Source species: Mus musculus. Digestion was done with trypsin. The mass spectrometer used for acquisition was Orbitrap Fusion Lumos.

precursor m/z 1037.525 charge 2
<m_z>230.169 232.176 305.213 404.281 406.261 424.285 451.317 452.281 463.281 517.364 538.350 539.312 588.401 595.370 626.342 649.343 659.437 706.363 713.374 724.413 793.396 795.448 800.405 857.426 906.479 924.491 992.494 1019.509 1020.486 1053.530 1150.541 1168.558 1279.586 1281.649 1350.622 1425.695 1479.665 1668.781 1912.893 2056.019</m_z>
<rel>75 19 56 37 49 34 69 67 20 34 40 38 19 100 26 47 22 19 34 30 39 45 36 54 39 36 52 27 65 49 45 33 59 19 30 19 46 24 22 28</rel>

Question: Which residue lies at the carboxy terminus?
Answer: K, that is, lysine.

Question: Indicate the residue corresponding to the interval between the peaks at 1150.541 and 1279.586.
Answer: For a gap of 129.045, the match is glutamate (E), with residue mass 129.043.

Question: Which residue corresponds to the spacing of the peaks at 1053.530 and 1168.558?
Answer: Delta = 115.028; match: aspartate (D) (residue mass 115.027).

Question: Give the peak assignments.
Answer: 305.213 intact tag | 406.261 b1 | 451.317 y1 | 463.281 b2 | 538.350 y2 | 595.370 y3 | 649.343 b4 | 706.363 b5 | 724.413 y4 | 793.396 b6 | 795.448 y5 | 906.479 b7 | 924.491 y6 | 1053.530 y7 | 1150.541 b9 | 1168.558 y8 | 1279.586 b10 | 1281.649 y9 | 1350.622 b11 | 1425.695 y11 | 1479.665 b12 | 1668.781 y14

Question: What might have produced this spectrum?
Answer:
#1 [TMTpro]-TGGEGSLDEEAEGSK[TMTpro] [secure, 99%]

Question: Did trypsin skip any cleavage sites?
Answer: No site was missed.

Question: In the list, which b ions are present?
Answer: b1, b2, b4, b5, b6, b7, b9, b10, b11 and b12.